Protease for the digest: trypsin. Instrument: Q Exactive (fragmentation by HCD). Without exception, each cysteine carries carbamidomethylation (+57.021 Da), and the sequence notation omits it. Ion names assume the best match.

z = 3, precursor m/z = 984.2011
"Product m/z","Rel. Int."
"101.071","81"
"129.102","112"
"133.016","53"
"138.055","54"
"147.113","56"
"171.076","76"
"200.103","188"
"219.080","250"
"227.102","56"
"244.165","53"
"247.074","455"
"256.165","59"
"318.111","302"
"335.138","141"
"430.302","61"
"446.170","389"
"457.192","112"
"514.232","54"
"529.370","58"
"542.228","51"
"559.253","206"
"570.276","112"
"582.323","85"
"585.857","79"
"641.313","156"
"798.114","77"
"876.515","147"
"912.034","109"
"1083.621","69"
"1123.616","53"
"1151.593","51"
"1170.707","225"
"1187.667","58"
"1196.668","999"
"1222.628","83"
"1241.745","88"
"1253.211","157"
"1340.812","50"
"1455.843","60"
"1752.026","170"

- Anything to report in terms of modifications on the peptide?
  No modification to report.

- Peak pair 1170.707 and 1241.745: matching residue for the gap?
  A difference of 71.038 is observed; it matches alanine (A), residue mass 71.037.

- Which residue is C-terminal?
  Lysine, symbol K.

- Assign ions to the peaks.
  147.113 → y1 +K
430.302 → y4 +GLL
529.370 → y5 +V
1170.707 → y11
585.857 → y11^2+
1241.745 → y12 +A
1340.812 → y13 +V
1455.843 → y14 +D
1752.026 → y17 +PAK
876.515 → y17^2+
912.034 → y18^2+ +A
1083.621 → y21^2+ +TEI
1196.668 → y23^2+ +PE
1253.211 → y24^2+ +L
247.074 → b2 +DM
318.111 → b3 +A
446.170 → b4 +Q
559.253 → b5 +L
129.102 → y1-18
1187.667 → y23-18^2+
542.228 → b5-17
219.080 → a2
200.103 → internal AQ
227.102 → internal PE
457.192 → internal PETE
570.276 → internal PETEI
582.323 → internal PAKDVA
641.313 → internal PETEIA
101.071 → Imm-Q

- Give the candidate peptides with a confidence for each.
  1. DMAQLPETEIAPAKDVAPSTVKEVGLLK, 99%

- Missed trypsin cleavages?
  After K14 and K22; 2 in total.